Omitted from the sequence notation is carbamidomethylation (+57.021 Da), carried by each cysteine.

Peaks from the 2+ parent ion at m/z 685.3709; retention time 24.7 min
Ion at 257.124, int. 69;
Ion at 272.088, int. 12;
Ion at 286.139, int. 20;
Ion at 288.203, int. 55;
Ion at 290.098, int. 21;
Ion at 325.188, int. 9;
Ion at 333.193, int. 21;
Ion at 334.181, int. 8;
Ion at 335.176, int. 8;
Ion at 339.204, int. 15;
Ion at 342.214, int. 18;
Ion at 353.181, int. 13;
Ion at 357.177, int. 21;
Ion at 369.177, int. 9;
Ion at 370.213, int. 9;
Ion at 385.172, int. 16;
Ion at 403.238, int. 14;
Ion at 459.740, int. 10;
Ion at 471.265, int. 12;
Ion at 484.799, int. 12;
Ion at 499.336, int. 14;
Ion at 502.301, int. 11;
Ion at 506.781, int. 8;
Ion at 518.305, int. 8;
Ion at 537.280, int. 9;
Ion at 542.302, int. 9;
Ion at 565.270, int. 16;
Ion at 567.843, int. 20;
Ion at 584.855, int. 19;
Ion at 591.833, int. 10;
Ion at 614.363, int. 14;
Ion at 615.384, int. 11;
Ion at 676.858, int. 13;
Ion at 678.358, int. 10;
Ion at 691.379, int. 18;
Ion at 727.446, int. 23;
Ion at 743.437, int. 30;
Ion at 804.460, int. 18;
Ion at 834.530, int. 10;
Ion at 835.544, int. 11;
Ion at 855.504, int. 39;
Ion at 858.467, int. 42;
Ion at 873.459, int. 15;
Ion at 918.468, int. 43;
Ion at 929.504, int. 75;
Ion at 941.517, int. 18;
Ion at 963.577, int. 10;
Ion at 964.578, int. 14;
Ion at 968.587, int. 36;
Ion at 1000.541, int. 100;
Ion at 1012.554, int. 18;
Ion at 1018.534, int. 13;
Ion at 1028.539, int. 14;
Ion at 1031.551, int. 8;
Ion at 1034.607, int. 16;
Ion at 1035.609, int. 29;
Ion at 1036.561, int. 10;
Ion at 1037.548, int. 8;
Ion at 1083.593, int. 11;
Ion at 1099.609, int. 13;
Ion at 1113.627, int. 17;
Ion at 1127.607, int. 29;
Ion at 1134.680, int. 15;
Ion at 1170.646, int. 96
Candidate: AQGLAADQLVDLR (highly likely)
Modifications: none; Elemental formula: C58H100N18O20; Precursor error: -6.5 ppm; Precursor neutral mass: 1368.727 Da; Order not fixed by the main ion series: A1-Q2, V10-D11, L12-R13
Ions assigned: 257.124 -> b3+; 288.203 -> y2+; 353.181 -> b4-NH3+; 502.301 -> y4+; 615.384 -> y5+; 676.858 -> precursor-NH3++; 743.437 -> y6+; 858.467 -> y7+; 929.504 -> y8+; 1000.541 -> y9+; 1113.627 -> y10+; 1170.646 -> y11+
Further peaks fit a co-eluting peptide: ADVAAHITGTVWK, 2+, precursor 684.87. Ions: 286.139 -> b3+; 333.193 -> y2+; 357.177 -> b4+; 565.270 -> b6+; 678.358 -> b7+; 691.379 -> y6+; 804.460 -> y7+; 941.517 -> y8+; 1012.554 -> y9+; 1083.593 -> y10+

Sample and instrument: Sample from Myxococcus xanthus. Sample conditions: material: cells; treatment: biotin 100 µM and cephalexin 35 µg/ml; time: 4 h; medium: 1% CTT liquid medium; extract: streptavidin enrichment of biotinylated proteins, on-bead tryptic digest. Enzyme: trypsin. How were the spectra acquired? On Orbitrap Exploris 480, using HCD.